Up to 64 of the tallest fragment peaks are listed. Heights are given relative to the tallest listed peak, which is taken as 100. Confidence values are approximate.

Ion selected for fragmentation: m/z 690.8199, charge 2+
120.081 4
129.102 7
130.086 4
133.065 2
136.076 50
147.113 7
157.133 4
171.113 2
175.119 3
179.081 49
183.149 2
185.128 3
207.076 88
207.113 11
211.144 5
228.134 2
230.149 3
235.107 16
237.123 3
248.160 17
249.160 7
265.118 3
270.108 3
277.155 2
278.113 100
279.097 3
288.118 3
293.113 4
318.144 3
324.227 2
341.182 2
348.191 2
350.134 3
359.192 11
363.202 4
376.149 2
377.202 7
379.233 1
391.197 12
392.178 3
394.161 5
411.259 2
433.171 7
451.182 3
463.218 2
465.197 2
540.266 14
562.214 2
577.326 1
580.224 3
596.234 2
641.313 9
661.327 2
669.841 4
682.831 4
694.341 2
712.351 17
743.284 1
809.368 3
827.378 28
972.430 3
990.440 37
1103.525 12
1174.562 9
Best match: [Carbamyl]-YALYDATYETK (high, 90%)
PTMs: carbamylation on the N-terminus
Chemical formula: C63H89N13O22
Calculated monoisotopic mass: 1379.6245 Da
Precursor mass error: +0.5 ppm
Explained intensity: 87%
Peaks accounted for: y1-H2O (129.102) | y1-NH3 (130.086) | immonium Y (136.076) | y1 (147.113) | AL-CO internal (157.133) | a1 (179.081) | AL internal (185.128) | b1 (207.076) | y2-H2O (230.149) | TY-CO internal (237.123) | y2 (248.160) | LY-CO internal (249.160) | TY internal (265.118) | DAT-H2O internal (270.108) | LY internal (277.155) | b2 (278.113) | YD internal (279.097) | DAT internal (288.118) | YE internal (293.113) | ALY internal (348.191) | YDA internal (350.134) | y3-H2O (359.192) | a3 (363.202) | TYE-H2O internal (376.149) | y3 (377.202) | b3 (391.197) | LYD internal (392.178) | TYE internal (394.161) | YDAT internal (451.182) | ALYD internal (463.218) | ATYE internal (465.197) | y4 (540.266) | y5 (641.313) | y6-H2O (694.341) | y6 (712.351) | y7-H2O (809.368) | y7 (827.378) | y8-H2O (972.430) | y8 (990.440) | y9 (1103.525) | y10 (1174.562)

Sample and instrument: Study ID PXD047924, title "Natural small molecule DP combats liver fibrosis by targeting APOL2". The material is from Homo sapiens. Sample conditions: strain: LX-2; material: hepatic stellate cells (live-cell labeling); comparison: 20 µM DP-PT probe versus 20 µM DP-PT probe plus 100 µM DP. For digestion, trypsin was used. Fragmentation by HCD; spectra measured on Q Exactive.